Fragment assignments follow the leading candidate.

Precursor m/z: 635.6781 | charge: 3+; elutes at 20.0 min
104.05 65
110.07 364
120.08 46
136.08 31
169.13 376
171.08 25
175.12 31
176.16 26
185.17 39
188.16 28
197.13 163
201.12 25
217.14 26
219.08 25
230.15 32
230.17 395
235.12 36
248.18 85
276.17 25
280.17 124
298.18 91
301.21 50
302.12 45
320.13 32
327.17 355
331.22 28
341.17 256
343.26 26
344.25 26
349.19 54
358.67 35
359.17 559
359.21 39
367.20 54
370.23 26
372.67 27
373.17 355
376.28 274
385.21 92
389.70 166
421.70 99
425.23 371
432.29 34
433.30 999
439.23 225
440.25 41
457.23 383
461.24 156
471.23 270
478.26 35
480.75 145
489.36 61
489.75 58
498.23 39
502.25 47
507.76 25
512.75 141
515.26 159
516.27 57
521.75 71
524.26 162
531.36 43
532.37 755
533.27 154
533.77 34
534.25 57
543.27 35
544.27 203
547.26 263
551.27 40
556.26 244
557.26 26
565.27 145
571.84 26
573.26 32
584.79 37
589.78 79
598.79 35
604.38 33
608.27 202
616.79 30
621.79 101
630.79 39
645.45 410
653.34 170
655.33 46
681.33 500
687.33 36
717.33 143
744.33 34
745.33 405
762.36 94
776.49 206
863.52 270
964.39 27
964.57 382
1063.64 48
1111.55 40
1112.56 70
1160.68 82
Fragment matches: 104.05 imm. M, 110.07 imm. H, 169.13 int(PV-CO), 197.13 int(PV), 201.12 int(VT), 219.08 int(SM), 230.17 whole tag, 235.12 int(HP), 280.17 int(PVT-H2O), 298.18 int(PVT), 301.21 b1, 302.12 int(TSM-H2O), 320.13 int(TSM), 373.17 b4^2, 376.28 y1, 385.21 int(PVTS), 421.70 b5^2, 433.30 y2, 461.24 b2, 471.23 b6^2, 512.75 b7-H2O^2, 521.75 b7^2, 532.37 y3, 544.27 b3-CH4SO, 556.26 b8-H2O^2, 565.27 b8^2, 571.84 y9-H2O^2, 608.27 b3, 621.79 b9-H2O^2, 630.79 b9^2, 645.45 y4, 681.33 b4-CH4SO, 687.33 b10^2, 717.33 a4, 745.33 b4, 776.49 y5, 863.52 y6, 964.57 y7, 1063.64 y8, 1160.68 y9
Hits: {"[+229.1629]-AC[+57.0215]M[+15.9949]HPVTSMLVGK[+229.1629]": "99%"}
Modifications: a TMT 6/10/11-plex tag on the N-terminus, carbamidomethylation on C2, oxidation on M3 and a TMT 6/10/11-plex tag on K13 | Calculated monoisotopic mass: 1904.0088 Da | Precursor mass error: +1.9 ppm | Order not shown by the fragments: none

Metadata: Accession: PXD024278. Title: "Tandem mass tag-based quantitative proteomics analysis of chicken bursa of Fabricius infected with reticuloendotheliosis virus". The biological material was derived from Gallus gallus. Sample details: strain: specific-pathogen-free chicken; material: bursa of Fabricius; fraction: 8. The proteins were cleaved with trypsin. MS/MS on Q Exactive Plus, fragmentation by HCD.